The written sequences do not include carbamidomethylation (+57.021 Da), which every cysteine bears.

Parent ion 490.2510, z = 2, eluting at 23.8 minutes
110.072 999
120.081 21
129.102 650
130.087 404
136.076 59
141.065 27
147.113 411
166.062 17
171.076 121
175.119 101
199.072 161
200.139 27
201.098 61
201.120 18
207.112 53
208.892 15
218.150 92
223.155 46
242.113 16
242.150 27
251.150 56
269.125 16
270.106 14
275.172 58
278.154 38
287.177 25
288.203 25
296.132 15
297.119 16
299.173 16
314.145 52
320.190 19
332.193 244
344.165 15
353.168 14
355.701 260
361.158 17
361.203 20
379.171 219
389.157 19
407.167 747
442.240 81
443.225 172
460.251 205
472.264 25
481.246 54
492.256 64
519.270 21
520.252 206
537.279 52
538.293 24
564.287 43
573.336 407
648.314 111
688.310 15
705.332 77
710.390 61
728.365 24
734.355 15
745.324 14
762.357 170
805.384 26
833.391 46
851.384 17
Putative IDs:
  KASEMASQK: 90%
Mods: none
Calculated mass: 978.4804 Da
Share of listed intensity explained: 28%
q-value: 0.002
Source protein: Nebulette (NEBL, O76041)
Organism: Homo sapiens
Neutral mass: 978.487 Da
Order taken from the database: M5-S7
Explained peaks:
129.102,y1-H2O+
147.113,y1+
130.087,y1-NH3+
762.357,y7-H2O+
705.332,b7+
275.172,y2+
481.246,precursor-H2O++
833.391,b8+
564.287,y5+
200.139,b2+
287.177,b3+
851.384,y8+
344.165,b7-H2O++
688.310,b7-NH3+
353.168,b7++

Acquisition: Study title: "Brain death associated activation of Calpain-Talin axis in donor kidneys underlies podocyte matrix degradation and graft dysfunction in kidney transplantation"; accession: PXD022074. Organism of origin: Homo sapiens. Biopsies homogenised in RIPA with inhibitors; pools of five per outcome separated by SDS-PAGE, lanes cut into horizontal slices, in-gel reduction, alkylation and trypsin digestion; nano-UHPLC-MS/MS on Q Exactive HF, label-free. Experimental condition: run type: fraction series; material: kidney cortex biopsy, pooled; fraction: gel slice 16. The digesting enzyme was trypsin. Data acquired on Q Exactive HF.